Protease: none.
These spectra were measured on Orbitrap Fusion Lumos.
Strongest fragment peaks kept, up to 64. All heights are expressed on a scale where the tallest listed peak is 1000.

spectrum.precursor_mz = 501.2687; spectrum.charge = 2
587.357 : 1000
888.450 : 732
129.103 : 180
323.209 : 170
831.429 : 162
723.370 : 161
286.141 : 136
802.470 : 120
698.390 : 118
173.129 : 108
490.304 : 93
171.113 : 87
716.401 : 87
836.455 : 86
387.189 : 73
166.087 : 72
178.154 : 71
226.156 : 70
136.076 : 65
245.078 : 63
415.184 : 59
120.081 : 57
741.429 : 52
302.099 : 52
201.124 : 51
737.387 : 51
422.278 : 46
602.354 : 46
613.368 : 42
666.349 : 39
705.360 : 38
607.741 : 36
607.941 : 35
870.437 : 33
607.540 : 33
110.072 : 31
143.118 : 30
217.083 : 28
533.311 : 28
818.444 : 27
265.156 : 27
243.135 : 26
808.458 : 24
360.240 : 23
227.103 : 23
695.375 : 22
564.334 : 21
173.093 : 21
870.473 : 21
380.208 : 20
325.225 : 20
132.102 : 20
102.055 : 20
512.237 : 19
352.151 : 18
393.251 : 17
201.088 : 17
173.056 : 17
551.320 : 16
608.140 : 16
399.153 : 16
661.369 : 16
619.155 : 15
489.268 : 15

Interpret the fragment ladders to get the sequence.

The neutral mass is 1000.523 Da for the 2+ precursor at m/z 501.2687.

y series, read from the C-terminus, starting from water plus a proton (19.018):
y1 166.087: +147.069 = F
y2 265.156: +99.069 = V
y3 393.251: +128.095 = K
y4 490.304: +97.053 = P
y5 587.357: +97.053 = P
y6 716.401: +129.044 = E
y7 831.429: +115.028 = D
y8 888.450: +57.021 = G
Spacing between the final y ion and MH+: 113.08 = L/I

Reading the b ions from the N-terminus, with a proton (1.007) as the start:
b2 171.113: +170.106 = a gap consistent with A + V, or G + L/I
b3 286.141: +115.028 = D
b4 415.184: +129.043 = E
b5 512.237: +97.053 = P
b7 737.387: +225.150 = a gap consistent with K + P
b8 836.455: +99.068 = V
From the last b ion up to MH+ less water: 147.06 = F

With a calculated mass of 1000.523 Da, IGDEPPKVF is the matched peptide. These steps cannot tell L from I.

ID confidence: 99%
Peak annotations: 102.06 -> imm. E | 120.08 -> imm. F | 143.12 -> a(2) | 166.09 -> y(1) | 171.11 -> b(2) | 173.06 -> int. GD | 217.08 -> int. DE-CO | 226.16 -> int. PK | 227.10 -> int. EP | 245.08 -> int. DE | 265.16 -> y(2) | 286.14 -> b(3) | 302.10 -> int. GDE | 323.21 -> int. PPK | 325.23 -> int. PKV | 387.19 -> a(4) | 393.25 -> y(3) | 399.15 -> int. GDEP | 415.18 -> b(4) | 422.28 -> int. PPKV | 490.30 -> y(4) | 512.24 -> b(5) | 587.36 -> y(5) | 698.39 -> y(6)-H2O | 716.40 -> y(6) | 737.39 -> b(7) | 808.46 -> a(8) | 818.44 -> b(8)-H2O | 831.43 -> y(7) | 836.46 -> b(8) | 870.44 -> y(8)-H2O | 888.45 -> y(8)